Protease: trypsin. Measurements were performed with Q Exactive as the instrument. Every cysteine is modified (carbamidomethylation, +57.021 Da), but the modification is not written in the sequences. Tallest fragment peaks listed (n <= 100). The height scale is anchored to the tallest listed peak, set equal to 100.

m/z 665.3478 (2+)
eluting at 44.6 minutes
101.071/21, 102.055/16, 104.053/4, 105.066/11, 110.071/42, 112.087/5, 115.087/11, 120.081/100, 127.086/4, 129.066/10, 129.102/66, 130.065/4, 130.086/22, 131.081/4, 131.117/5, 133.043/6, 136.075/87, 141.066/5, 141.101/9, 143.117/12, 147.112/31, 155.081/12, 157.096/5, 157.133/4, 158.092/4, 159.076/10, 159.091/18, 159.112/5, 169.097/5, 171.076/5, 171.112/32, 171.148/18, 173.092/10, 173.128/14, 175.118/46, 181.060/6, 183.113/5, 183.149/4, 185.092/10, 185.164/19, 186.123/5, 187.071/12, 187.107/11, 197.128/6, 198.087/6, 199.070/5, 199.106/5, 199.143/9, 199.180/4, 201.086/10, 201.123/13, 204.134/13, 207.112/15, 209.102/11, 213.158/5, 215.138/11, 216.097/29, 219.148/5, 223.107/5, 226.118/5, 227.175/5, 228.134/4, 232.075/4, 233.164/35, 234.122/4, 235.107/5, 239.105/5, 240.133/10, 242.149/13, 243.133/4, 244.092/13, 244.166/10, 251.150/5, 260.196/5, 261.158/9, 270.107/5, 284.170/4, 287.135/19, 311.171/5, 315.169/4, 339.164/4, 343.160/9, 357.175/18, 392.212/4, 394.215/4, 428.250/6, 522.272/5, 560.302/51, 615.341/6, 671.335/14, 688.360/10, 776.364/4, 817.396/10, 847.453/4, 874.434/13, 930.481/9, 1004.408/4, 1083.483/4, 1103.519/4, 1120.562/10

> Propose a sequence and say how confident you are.
* LGADVWQPASTGK [90%]

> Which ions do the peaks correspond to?
101.071 Imm-Q
129.102 y1-H2O+
130.086 y1-NH3+
143.117 a2+
147.112 y1+
159.091 Imm-W
171.112 b2+
186.123 y2-H2O+
187.107 y2-NH3+
204.134 y2+
242.149 b3+
244.092 GAD internal
339.164 b4-H2O+
343.160 GADV internal
357.175 b4+
392.212 y4+
560.302 y6+
671.335 y7-NH3+
688.360 y7+
874.434 y8+

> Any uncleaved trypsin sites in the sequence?
No, none.

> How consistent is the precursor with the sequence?
Calculated m/z: 665.3435; error: +6.4 ppm.

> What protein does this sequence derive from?
Uncharacterized protein (PANT1444_LOCUS2749, A0A7S0HEB3), residues 259 to 271.